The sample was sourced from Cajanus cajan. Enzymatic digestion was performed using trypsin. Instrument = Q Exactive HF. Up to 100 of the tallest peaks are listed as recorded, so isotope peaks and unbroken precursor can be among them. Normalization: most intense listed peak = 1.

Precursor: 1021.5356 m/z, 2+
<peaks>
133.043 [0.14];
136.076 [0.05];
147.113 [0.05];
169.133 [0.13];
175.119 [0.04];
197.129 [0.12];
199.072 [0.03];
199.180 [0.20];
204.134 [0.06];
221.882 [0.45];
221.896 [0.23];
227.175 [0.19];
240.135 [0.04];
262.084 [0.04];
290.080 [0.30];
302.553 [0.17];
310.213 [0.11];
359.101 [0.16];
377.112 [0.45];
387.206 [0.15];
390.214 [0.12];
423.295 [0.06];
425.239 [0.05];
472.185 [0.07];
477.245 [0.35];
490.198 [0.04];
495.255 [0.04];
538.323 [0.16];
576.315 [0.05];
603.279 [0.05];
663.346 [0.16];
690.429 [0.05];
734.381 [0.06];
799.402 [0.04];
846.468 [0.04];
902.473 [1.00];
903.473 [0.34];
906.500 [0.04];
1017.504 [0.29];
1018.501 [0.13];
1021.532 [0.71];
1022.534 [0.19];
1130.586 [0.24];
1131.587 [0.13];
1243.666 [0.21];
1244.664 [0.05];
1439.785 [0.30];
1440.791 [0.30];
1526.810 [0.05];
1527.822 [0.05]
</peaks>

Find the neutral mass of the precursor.
Applying (m/z − 1.00728) × 2 yields 2041.057 Da.

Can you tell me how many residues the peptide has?
19 residues.

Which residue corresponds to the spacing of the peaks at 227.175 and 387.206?
The two peaks differ by 160.031; this matches cysteine (C) with carbamidomethylation, residue mass 160.031.

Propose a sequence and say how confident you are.
LIC[Carbamidomethyl]ESPVLLDPAASVSWGK, 99%

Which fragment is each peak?
133.04 immonium C(cam), 147.11 y1, 169.13 int. PV-28, 197.13 int. PV, 199.18 a2, 204.13 y2, 227.18 b2, 240.14 int. PAA, 262.08 int. C[Carbamidomethyl]E-28, 290.08 int. C[Carbamidomethyl]E, 310.21 int. PVL, 359.10 int. C[Carbamidomethyl]ES-18, 377.11 int. C[Carbamidomethyl]ES, 387.21 b3, 390.21 y3, 423.30 int. PVLL, 477.25 y4, 490.20 int. IC[Carbamidomethyl]ES, 538.32 int. PVLLD, 576.32 y5, 603.28 b5, 663.35 y6, 734.38 y7, 799.40 b7, 902.47 y9, 903.47 y9 isotope, 1017.50 y10, 1018.50 y10 isotope, 1021.53 prec^2+, 1130.59 y11, 1131.59 y11 isotope, 1243.67 y12, 1244.66 y12 isotope, 1439.79 y14, 1440.79 y14 isotope, 1526.81 y15, 1527.82 y15 isotope

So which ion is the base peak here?
m/z 902.473 represents y9, namely the last 9 residues (PAASVSWGK), charge 1+.

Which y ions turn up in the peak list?
y1, y2, y3, y4, y5, y6, y7, y9, y10, y11, y12, y14 and y15.